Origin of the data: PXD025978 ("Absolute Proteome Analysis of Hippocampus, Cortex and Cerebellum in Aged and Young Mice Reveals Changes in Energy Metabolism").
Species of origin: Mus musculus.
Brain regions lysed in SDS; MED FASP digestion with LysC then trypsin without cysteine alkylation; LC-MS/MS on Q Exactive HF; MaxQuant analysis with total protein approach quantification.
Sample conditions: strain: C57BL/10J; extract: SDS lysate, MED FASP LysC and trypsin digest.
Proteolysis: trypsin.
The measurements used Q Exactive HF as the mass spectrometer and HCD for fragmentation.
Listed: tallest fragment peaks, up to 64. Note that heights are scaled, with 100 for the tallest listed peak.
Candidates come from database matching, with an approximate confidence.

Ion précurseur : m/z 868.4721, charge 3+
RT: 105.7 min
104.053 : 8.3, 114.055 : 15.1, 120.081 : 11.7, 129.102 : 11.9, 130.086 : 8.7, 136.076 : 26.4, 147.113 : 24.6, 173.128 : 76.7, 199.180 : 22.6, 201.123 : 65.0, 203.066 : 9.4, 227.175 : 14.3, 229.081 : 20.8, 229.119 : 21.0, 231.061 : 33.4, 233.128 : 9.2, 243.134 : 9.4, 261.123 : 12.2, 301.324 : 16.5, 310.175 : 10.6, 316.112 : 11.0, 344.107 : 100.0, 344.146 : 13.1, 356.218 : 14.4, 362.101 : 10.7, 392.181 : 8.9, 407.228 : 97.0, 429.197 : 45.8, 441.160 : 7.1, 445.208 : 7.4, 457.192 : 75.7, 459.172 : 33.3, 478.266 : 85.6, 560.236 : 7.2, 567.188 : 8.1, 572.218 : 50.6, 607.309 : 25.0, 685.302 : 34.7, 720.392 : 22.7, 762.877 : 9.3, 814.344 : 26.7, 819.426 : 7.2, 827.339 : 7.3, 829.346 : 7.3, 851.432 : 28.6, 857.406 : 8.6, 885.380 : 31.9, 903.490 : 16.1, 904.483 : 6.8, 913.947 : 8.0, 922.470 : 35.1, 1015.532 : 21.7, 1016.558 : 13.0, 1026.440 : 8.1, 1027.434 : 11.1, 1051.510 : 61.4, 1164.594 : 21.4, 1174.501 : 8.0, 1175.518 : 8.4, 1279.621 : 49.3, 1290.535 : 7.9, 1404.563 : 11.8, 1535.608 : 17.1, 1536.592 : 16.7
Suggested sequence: LIEVLDDPAEDNLYLVFDLLRK
Confidence in the match: 60%
Marked peaks: y1 147.113 | y15++ 903.490 | b2 227.175 | b3 356.218 | y1-H2O 129.102 | y1-NH3 130.086 | a2 199.180 | imm. F 120.081 | imm. Y 136.076